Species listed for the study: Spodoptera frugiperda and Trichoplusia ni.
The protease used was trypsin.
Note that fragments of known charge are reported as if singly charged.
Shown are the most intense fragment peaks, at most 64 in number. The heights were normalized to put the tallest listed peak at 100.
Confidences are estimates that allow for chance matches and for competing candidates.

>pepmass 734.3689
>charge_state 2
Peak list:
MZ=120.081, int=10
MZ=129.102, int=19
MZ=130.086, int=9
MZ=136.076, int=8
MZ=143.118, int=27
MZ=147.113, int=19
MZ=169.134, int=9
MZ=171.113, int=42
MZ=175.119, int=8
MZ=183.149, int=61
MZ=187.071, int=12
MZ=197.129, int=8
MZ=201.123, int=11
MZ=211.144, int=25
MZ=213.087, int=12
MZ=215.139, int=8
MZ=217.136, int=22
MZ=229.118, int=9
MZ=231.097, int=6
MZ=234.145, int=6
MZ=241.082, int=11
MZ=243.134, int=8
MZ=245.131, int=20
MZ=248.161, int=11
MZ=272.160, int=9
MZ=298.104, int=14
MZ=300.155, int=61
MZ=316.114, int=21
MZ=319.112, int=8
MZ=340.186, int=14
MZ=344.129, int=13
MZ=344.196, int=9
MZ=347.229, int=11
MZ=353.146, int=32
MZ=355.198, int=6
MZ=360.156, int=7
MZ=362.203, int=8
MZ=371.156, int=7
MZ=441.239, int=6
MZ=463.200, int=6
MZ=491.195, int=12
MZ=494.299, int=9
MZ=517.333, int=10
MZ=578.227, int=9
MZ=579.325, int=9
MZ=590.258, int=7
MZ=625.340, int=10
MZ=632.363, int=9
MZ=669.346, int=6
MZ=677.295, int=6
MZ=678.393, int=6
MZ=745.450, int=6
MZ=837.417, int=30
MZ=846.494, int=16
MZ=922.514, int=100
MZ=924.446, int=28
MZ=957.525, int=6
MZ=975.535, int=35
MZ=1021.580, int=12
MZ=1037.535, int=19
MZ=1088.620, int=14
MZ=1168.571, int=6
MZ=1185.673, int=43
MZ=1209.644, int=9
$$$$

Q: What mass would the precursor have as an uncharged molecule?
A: First m/z − 1.00728, then × 2: 1466.723 Da.

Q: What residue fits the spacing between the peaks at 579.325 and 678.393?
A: The distance between the peaks is 99.068, which fits the residue mass of valine (V), 99.068.

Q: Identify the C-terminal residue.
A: It is arginine (R).

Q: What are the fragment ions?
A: 175.119 (y1+ +R); 579.325 (y5+); 678.393 (y6+ +V); 922.514 (y8+ +PF); 1021.580 (y9+ +V); 1209.644 (y11+ +GM); 316.114 (b3+ +EEG); 241.082 (b2-H2O+); 298.104 (b3-H2O+); 231.097 (a2+); 120.081 (F immonium)

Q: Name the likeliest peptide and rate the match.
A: EEGMVPFVFVGTR (99%)

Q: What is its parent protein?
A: RNA-binding protein FXR1 isoform X1 (LOC118269983, A0A9R0D685, Spodoptera frugiperda), residues 333 to 345; it is shared, with other genes numbering 1.

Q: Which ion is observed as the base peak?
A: The signal at m/z 922.514 corresponds to y8+, namely the last 8 residues (PFVFVGTR), charge 1+.